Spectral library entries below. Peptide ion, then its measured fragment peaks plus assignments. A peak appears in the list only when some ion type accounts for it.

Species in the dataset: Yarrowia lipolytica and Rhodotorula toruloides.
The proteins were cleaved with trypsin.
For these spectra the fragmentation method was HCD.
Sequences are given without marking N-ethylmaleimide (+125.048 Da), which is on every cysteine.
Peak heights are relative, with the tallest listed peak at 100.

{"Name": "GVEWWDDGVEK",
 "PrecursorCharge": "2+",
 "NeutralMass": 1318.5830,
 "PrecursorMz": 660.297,
 "m_z": [129.10,157.10,159.09,286.14,432.24,662.30,848.38,1034.45,1145.49,1163.50],
 "height": [65,36,39,21,17,53,100,71,11,40],
 "assignment": ["a2+","b2+","Imm-W","b3+","y4+","y6+","y7+","y8+","y9-H2O+","y9+"]}
Probability: 0.99

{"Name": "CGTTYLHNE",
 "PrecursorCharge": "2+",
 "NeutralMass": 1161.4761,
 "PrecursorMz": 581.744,
 "m_z": [110.07,136.08,251.15,252.11,262.10,286.09,365.19,387.13,399.16,414.21,470.17,495.22,512.25,675.31,776.36,877.40],
 "height": [18,32,43,11,21,14,10,13,84,11,21,14,100,51,48,11],
 "assignment": ["Imm-H","Imm-Y","internal LH","internal HN","y2+","b2+","internal LHN","b3+","y3+","internal YLH","b4-H2O+","y4-NH3+","y4+","y5+","y6+","y7+"]}
Probability: 0.99

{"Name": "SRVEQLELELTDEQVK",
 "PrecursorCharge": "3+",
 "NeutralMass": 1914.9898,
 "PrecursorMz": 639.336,
 "m_z": [130.08,147.11,197.13,215.14,243.13,246.18,300.66,357.20,421.72,472.25,478.26,485.27,503.28,542.78,600.31,618.31,713.39,719.36,814.43,832.44,842.43,943.48,955.52,961.48,1056.56,1074.57,1084.56,1197.64],
 "height": [5,7,7,13,21,5,5,6,17,8,13,5,12,10,28,34,34,70,11,66,100,13,36,44,7,31,59,5],
 "assignment": ["y1-NH3+","y1+","internal LT-H2O","internal LT","internal LE","y2+","b5++","b6++","b7++","b4+","b8++","y4-H2O+","y4+","b9++","b5+","y5+","b6+","y6+","y7-H2O+","y7+","b7+","y8-H2O+","b8+","y8+","y9-H2O+","y9+","b9+","b10+"]}
Probability: 0.99